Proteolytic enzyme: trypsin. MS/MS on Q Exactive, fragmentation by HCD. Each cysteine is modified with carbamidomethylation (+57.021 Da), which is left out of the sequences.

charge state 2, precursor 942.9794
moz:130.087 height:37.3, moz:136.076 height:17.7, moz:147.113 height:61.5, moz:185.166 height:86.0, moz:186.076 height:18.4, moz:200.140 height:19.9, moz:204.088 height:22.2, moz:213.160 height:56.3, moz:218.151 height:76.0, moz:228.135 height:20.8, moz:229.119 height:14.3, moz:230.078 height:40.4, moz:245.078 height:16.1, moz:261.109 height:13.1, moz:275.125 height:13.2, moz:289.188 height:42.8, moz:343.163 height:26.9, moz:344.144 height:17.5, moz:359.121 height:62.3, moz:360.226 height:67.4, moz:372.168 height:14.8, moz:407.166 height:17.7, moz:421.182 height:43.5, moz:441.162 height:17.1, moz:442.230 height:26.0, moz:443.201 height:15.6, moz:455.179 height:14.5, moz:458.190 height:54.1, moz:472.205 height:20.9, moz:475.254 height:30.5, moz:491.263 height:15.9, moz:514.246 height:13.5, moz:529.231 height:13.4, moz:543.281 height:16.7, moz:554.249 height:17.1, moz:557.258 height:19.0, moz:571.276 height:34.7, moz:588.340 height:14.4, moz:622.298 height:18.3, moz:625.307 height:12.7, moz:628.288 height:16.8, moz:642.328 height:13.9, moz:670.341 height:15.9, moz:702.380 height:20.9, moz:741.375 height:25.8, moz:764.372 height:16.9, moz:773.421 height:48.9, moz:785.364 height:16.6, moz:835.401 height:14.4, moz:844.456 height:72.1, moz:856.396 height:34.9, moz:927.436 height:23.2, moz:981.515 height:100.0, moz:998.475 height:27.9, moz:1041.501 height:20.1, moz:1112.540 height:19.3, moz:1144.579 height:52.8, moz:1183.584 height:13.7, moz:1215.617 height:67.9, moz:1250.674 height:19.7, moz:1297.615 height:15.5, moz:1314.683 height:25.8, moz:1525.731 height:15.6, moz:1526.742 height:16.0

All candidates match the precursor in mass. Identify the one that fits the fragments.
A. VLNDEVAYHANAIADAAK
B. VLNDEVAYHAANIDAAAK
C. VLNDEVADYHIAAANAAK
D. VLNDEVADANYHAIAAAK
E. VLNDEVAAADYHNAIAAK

The answer is VLNDEVAYHAANIDAAAK, option B. A count of matched b and y ions gives 20 for A, 24 for B, 12 for C, 17 for D and 12 for E.

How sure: 99%
What each peak is: 981.515 = y10; 185.166 = a2; 218.151 = y2; 844.456 = y9; 1215.617 = y12; 360.226 = y4; 359.121 = int. NDE; 147.113 = y1; 213.160 = b2; 458.190 = int. NDEV; 1144.579 = y11; 773.421 = y8; 289.188 = y3; 230.078 = int. ND; 130.087 = y1-NH3; 571.276 = b5; 475.254 = y5; 343.163 = int. LND; 442.230 = b4; 1314.683 = y13; 741.375 = b7; 702.380 = y7; 472.205 = int. LNDE; 228.135 = int. LN; 1041.501 = b9; 200.140 = y2-H2O; 1112.540 = b10; 136.076 = imm Y; 344.144 = int. DEV; 554.249 = b5-NH3; 543.281 = a5; 245.078 = int. DE; 1526.742 = b14 13C; 491.263 = y10 2+; 670.341 = b6; 1525.731 = b14; 1297.615 = b12; 372.168 = int. AYH; 588.340 = y6; 229.119 = int. EV; 1183.584 = b11